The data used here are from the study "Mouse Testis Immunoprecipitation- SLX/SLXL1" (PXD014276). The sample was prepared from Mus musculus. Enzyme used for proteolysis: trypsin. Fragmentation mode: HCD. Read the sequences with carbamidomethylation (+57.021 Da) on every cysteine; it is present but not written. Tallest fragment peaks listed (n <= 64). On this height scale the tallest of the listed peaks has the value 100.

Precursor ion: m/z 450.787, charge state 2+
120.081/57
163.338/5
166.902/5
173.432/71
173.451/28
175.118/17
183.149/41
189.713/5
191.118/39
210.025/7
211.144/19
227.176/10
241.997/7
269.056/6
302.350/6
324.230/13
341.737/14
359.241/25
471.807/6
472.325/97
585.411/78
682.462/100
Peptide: AFPLLLAR [99%]
PTMs: none
Bonds covered: 5 of 7
Source protein: Centrosomal protein of 104 kDa (Cep104, Q80V31)
Location: 528-535
Organism: Mus musculus
Residues whose order the peaks leave open: A1-F2, L6-A7
Fragment matches: 175.118 = y1 +R, 359.241 = y3 +LA, 472.325 = y4 +L, 585.411 = y5 +L, 682.462 = y6 +P, 341.737 = y6^2, 191.118 = a2, 183.149 = PL-28 internal, 211.144 = PL internal, 227.176 = LL internal, 324.230 = PLL internal, 120.081 = imm F